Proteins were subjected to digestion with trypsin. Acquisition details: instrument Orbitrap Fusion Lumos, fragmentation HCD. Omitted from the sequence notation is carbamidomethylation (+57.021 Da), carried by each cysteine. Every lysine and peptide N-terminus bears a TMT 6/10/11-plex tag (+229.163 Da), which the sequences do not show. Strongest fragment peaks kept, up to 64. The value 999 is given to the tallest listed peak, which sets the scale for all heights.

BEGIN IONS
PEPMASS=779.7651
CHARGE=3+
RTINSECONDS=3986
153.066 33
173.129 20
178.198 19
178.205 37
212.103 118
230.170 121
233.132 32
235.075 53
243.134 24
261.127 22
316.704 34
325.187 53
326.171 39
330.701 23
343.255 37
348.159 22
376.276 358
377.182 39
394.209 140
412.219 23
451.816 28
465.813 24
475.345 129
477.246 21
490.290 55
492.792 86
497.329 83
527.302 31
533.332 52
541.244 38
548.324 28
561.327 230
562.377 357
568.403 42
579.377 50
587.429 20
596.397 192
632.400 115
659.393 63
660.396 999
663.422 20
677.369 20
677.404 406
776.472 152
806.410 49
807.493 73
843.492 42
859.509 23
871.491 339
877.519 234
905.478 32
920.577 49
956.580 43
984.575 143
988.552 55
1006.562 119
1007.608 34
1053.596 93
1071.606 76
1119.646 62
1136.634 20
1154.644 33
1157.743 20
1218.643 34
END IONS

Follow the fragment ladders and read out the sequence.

The precursor at m/z 779.7651, charge 3+, has a neutral mass of 2336.273 Da.

y ladder, starting at 19.018 for water plus a proton, read from the C-terminus:
y1 376.276: +357.258 = K(+229.16)
y2 475.345: +99.069 = V
y3 562.377: +87.032 = S
y4 677.404: +115.027 = D
y5 776.472: +99.068 = V
y6 877.519: +101.047 = T
y7 1006.562: +129.043 = E
y8 1119.646: +113.084 = L/I
The whole peptide (MH+) lies 1217.63 above the last y ion, matching a gap (residues unknown)

Stepping through the b ions from the N-terminus, beginning from a proton (1.007):
b1 343.255: +342.248 = L/I with the terminal +229.16
b2 490.290: +147.035 = M(+15.99)
b3 561.327: +71.037 = A
b4 660.396: +99.069 = V
b6 871.491: +211.095 = a mass that would fit N + P
b7 984.575: +113.084 = L/I
b8 1071.606: +87.031 = S
b9 1218.643: +147.037 = M(+15.99)

Result: LM[Oxidation]AV(211.095 Da)LSM[Oxidation]LETVDSVK, incomplete where a mass is shown. Leu and Ile weigh the same, so both are written L.

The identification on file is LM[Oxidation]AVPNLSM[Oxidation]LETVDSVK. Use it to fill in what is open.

The gap of 211.095 is PN, calculated 211.096.
The whole peptide comes to 2336.274 Da, against 2336.273 measured.

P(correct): 99%
Explained peaks: 212.103 [int PN] | 230.170 [whole tag] | 233.132 [int M[Oxidation]L-28] | 235.075 [int SM[Oxidation]] | 243.134 [int LE] | 261.127 [int M[Oxidation]L] | 325.187 [int PNL] | 343.255 [b1] | 348.159 [int LSM[Oxidation]] | 376.276 [y1] | 412.219 [int PNLS] | 475.345 [y2] | 490.290 [b2] | 497.329 [b3-64] | 533.332 [a3] | 561.327 [b3] | 562.377 [y3] | 596.397 [b4-64] | 632.400 [a4] | 659.393 [y4-18] | 660.396 [b4] | 677.404 [y4] | 776.472 [y5] | 807.493 [b6-64] | 843.492 [a6] | 859.509 [y6-18] | 871.491 [b6] | 877.519 [y6] | 920.577 [b7-64] | 956.580 [a7] | 984.575 [b7] | 988.552 [y7-18] | 1006.562 [y7] | 1007.608 [b8-64] | 1053.596 [b8-18] | 1071.606 [b8] | 1119.646 [y8] | 1154.644 [b9-64] | 1218.643 [b9]